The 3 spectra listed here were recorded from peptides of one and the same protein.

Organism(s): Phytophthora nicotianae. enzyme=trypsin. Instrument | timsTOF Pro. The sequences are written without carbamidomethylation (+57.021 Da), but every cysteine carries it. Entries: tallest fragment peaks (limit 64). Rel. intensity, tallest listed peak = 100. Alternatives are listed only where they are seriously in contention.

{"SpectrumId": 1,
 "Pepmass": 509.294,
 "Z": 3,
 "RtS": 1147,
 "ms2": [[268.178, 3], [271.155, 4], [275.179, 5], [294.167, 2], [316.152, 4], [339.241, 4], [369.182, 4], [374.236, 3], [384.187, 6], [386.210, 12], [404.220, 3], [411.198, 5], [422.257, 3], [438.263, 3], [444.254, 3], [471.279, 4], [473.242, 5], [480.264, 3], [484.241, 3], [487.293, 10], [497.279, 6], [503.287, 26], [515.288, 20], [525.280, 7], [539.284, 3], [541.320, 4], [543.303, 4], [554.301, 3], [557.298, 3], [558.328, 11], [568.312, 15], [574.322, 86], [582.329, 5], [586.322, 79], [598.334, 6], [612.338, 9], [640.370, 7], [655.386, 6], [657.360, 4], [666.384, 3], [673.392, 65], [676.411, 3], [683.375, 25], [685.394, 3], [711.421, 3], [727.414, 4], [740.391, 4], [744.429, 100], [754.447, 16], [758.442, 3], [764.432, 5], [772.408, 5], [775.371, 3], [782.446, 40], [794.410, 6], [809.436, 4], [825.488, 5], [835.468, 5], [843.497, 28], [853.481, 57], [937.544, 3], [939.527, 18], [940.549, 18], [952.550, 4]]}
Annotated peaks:
ion	m/z
y3	404.220
y4	503.287
y5	574.322
y6	673.392
y7	744.429
y8	843.497
y8(2+)	422.257
y9	940.549
b5	515.288
b6	586.322
b7	683.375
b8	782.446
b9	853.481
b10	952.550
y5-NH3	557.298
y6-H2O	655.386
y8-H2O	825.488
b4-H2O	384.187
b5-H2O	497.279
b6-H2O	568.312
b8-H2O	764.432
b9-H2O	835.468
a5	487.293
a6	558.328
a8	754.447
internal DSL	316.152
Match: AKDSLAPVAVAVEQK, probability 0.99

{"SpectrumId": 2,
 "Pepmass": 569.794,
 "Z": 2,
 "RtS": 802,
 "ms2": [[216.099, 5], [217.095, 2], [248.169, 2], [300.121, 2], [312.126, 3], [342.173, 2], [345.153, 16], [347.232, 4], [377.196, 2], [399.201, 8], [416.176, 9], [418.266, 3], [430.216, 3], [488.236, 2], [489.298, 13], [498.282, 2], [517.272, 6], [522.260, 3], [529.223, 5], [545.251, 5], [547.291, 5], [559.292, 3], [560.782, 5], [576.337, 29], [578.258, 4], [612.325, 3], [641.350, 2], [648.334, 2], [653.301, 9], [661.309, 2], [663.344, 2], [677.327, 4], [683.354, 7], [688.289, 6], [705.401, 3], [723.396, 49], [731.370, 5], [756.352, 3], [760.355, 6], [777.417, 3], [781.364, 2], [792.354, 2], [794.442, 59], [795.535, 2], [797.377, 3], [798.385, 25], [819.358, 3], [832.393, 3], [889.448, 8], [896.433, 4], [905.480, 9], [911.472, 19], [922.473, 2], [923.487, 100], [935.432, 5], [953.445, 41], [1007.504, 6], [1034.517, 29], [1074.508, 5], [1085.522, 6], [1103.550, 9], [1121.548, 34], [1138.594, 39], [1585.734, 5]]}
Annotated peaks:
ion	m/z
y3	347.232
y4	418.266
y5	489.298
y6	576.337
y7	723.396
y8	794.442
y9	923.487
b2	216.099
b4	416.176
b8	792.354
y7-H2O	705.401
y8-NH3	777.417
y9-H2O	905.480
y10-NH3	1034.517
y10-H2O(2+)	517.272
p-H2O(2+)	560.782
Match: SQEAFSAAVTK, probability 0.99

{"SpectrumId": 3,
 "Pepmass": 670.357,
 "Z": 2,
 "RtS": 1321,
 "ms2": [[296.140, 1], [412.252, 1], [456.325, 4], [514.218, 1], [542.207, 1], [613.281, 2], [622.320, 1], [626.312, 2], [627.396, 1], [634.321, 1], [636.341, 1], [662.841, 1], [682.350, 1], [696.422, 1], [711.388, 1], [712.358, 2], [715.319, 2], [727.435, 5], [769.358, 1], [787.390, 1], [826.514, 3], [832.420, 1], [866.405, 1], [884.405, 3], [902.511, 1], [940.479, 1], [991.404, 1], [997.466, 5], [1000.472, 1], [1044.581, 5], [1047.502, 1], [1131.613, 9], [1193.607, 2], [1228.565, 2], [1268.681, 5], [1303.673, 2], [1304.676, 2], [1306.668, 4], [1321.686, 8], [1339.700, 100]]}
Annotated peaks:
ion	m/z
y4	456.325
y7	727.435
y8	826.514
y10	1044.581
y11	1131.613
y12	1268.681
b3	296.140
b5	514.218
b6	613.281
b8	769.358
b9	884.405
b10	997.466
b12	1193.607
y12-NH3(2+)	626.312
b9-H2O	866.405
Match: AHSSMVGVDLPVK, probability 0.99

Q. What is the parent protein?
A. Phosphoglycerate kinase (AM587_10005329, W2GFK5).

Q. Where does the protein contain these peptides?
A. AKDSLAPVAVAVEQK (71-85), AHSSMVGVDLPVK (169-181), SQEAFSAAVTK (317-327).

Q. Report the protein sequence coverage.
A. Covered: 39 of 414 residues = 9%.